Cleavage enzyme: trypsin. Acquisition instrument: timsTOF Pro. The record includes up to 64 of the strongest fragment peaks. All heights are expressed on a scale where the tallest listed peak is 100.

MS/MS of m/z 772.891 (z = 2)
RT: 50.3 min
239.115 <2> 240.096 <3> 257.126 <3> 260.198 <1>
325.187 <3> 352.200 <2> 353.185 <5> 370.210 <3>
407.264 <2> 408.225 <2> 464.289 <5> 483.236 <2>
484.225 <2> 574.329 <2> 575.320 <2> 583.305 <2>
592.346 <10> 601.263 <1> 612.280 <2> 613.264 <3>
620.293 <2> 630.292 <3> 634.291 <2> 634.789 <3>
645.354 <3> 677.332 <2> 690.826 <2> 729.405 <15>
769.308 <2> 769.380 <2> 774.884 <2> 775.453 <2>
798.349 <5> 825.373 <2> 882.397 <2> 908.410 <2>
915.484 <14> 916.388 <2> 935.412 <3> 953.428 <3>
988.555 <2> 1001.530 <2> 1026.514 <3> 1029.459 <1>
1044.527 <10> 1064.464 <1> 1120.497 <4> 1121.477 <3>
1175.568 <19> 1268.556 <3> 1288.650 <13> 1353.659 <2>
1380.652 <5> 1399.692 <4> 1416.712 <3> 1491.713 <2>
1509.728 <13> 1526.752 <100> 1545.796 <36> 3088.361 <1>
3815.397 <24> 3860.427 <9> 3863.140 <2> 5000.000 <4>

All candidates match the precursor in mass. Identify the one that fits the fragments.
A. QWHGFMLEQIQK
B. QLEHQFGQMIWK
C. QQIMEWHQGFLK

Answer C: QQIMEWHQGFLK. b and y ions matched in the spectrum: 3 for A, 1 for B and 14 for C.

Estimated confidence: firm, 99%
What each peak is:
mz,ion
239.115,b2-H2O
240.096,b2-NH3
257.126,b2
260.198,y2
352.200,b3-H2O
353.185,b3-NH3
370.210,b3
407.264,y3
464.289,y4
483.236,b4-H2O
484.225,b4-NH3
575.320,y5-NH3
592.346,y5
612.280,b5-H2O
613.264,b5-NH3
630.292,b5
634.291,b10-H2O++
634.789,b10-H2O++ M+1
690.826,b11-H2O++
729.405,y6
915.484,y7
935.412,b7-H2O
953.428,b7
1026.514,y8-H2O
1044.527,y8
1064.464,b8-NH3
1120.497,b9-H2O
1121.477,b9-NH3
1175.568,y9
1268.556,b10-NH3
1288.650,y10
1380.652,b11-H2O
1399.692,y11-NH3
1416.712,y11